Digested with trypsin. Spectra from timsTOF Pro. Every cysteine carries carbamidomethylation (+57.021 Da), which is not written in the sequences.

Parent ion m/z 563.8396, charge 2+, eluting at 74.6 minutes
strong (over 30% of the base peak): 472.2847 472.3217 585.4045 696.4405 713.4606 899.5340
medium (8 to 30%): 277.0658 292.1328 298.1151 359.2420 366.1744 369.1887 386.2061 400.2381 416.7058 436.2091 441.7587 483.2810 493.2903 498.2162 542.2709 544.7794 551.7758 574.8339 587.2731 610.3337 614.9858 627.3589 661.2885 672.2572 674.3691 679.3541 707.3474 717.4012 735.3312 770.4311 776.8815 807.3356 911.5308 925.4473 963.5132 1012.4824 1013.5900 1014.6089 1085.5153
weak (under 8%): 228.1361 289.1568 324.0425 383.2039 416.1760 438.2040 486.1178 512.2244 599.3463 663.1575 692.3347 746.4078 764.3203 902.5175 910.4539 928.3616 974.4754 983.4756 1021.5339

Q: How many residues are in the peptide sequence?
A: 9 amino acid residues.

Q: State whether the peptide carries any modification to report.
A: No.

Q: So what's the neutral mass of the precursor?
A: 1125.665 Da [(m/z − 1.00728) × 2].

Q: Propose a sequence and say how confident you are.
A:
1. INWQLLAIR	secure

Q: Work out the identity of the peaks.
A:
* 713.4606 = y6
* 899.5340 = y7
* 472.3217 = y4
* 585.4045 = y5
* 696.4405 = y6-NH3
* 1013.5900 = y8
* 542.2709 = b4
* 359.2420 = y3
* 441.7587 = y7-NH3²⁺
* 228.1361 = b2

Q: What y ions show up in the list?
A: y3, y4, y5, y6, y7 and y8.

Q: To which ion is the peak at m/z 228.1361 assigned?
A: For m/z 228.1361, the assignment is b2: the first 2 residues (IN), charge 1+.

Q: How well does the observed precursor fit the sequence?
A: Theoretical m/z = 563.8402, thus error = -1.1 ppm.

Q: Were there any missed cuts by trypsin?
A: None present.